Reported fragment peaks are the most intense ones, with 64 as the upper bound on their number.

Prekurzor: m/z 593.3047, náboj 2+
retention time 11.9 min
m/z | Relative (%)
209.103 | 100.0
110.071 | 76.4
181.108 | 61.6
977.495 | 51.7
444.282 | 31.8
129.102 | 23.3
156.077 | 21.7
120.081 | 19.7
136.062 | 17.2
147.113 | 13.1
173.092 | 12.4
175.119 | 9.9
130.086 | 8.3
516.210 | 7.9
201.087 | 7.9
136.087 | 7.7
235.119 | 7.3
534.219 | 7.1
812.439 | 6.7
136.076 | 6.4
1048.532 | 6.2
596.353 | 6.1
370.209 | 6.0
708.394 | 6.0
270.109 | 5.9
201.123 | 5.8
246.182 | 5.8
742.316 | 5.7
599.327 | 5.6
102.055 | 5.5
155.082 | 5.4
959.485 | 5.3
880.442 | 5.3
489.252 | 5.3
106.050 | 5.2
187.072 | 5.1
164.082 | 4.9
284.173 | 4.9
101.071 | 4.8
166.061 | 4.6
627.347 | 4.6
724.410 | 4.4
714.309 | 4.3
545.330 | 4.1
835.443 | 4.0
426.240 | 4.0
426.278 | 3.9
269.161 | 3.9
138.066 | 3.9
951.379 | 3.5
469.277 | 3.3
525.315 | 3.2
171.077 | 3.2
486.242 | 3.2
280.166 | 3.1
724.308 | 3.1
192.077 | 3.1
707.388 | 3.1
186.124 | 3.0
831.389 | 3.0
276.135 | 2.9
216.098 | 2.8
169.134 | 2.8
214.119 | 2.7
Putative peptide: HAPGDYTPTVK
Est. probability: 90%
PTMs: none; Precursor error: +10.3 ppm; Explained intensity: 64%; Backbone bonds with an ion: 8 of 10; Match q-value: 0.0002; Observed mass: 1184.595 Da; Order taken from the database: G4-D5, P8-T9
Assigned peaks: 147.113: y1, 246.182: y2, 444.282: y4, 545.330: y5, 708.394: y6, 880.442: y8, 977.495: y9, 489.252: y9++, 1048.532: y10, 209.103: b2, 742.316: b7, 129.102: y1-H2O, 130.086: y1-NH3, 959.485: y9-H2O, 724.308: b7-H2O, 181.108: a2, 155.082: int. PG, 201.123: int. TV, 270.109: int. PGD, 534.219: int. PGDYT, 110.071: H immonium, 136.076: Y immonium

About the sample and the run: For digestion, trypsin was used. Precursors were fragmented using HCD.